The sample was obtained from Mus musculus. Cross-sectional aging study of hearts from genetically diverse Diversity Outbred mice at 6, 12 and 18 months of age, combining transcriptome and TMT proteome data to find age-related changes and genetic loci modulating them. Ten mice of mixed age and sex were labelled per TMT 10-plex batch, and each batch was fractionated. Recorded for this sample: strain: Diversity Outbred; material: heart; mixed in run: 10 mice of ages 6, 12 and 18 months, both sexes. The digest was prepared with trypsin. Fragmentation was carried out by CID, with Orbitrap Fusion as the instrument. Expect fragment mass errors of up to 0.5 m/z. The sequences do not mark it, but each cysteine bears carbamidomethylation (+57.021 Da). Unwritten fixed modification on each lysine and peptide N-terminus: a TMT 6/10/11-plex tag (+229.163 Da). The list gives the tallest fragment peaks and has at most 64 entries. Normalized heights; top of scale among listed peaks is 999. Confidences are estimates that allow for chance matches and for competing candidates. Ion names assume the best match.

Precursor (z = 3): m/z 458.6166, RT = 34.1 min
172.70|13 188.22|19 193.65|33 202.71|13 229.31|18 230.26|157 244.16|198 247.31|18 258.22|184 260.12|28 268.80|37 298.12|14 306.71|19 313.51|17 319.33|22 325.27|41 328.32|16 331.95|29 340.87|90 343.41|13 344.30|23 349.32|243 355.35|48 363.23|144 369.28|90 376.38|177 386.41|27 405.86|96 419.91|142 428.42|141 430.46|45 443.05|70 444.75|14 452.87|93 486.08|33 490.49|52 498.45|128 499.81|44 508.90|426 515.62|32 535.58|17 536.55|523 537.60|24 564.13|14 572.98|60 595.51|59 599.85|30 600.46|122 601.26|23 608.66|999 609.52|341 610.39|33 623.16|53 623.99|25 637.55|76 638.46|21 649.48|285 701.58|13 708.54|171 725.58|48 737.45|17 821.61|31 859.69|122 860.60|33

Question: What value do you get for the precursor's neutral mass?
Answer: Computed: 1372.828 Da. Method: (m/z − 1.00728) × 3.

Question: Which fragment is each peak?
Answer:
376.38,y1
536.55,y2
268.80,y2++
649.48,y3
859.69,y5
430.46,y5++
386.41,b1
515.62,b2
258.22,b2++
725.58,b4
363.23,b4++
419.91,b5++
499.81,b6++
498.45,b2-NH3
595.51,b3-NH3
708.54,b4-NH3
452.87,parent-H2O+++
537.60,y2 isotope
860.60,y5 isotope

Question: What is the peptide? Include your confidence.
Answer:
  REPIICK (prob. 0.98)

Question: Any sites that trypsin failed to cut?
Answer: The number of missed sites is 1: after R1.

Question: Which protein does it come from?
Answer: Isocitrate dehydrogenase [NADP], mitochondrial (Idh2, P54071), residues 149 to 155.

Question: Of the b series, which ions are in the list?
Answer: b1, b2, b4, b5 and b6.